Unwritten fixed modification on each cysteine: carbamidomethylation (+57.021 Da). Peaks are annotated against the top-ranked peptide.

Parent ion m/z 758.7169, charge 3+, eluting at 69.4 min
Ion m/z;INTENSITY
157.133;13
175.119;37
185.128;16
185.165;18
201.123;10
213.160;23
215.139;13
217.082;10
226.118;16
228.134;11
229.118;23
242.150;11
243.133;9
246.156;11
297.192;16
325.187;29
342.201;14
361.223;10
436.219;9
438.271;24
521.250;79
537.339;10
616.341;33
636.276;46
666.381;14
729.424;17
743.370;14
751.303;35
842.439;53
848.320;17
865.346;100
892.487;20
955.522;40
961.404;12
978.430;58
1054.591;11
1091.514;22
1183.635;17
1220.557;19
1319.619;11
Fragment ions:
  175.119 y1+
  246.156 y2+
  521.250 y5+
  636.276 y6+
  751.303 y7+
  865.346 y8+
  978.430 y9+
  1091.514 y10+
  1220.557 y11+
  1319.619 y12+
  185.128 b2+
  242.150 b3+
  743.370 b8+
  842.439 b9+
  955.522 b10+
  1054.591 b11+
  1183.635 b12+
  848.320 y8-NH3+
  961.404 y9-NH3+
  157.133 a2+
  185.165 int. VI-CO
  201.123 int. VE-CO
  213.160 int. VI
  215.139 int. EI-CO
  226.118 int. PAG
  228.134 int. LN
  229.118 int. VE
  243.133 int. EI
  325.187 int. PAGV
  342.201 int. IVE
  438.271 int. PAGVI
  537.339 int. PAGVIV
Best hit: LAGFEPAGVIVEILNDDGSMAR
ID confidence: confident
Chemical formula: C99H160N26O33S
Calculated mass: 2273.1362 Da
Backbone bonds with an ion: 14 of 21
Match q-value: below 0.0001
Order not fixed by the main ion series: L1-A2, F4-G8, G18-M20

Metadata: Species: Aliivibrio salmonicida LFI1238. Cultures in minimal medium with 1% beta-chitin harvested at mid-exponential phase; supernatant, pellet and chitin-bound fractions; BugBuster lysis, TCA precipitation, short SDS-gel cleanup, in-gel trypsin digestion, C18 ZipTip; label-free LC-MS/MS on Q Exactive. Cleaved with trypsin. Acquired on Q Exactive with HCD.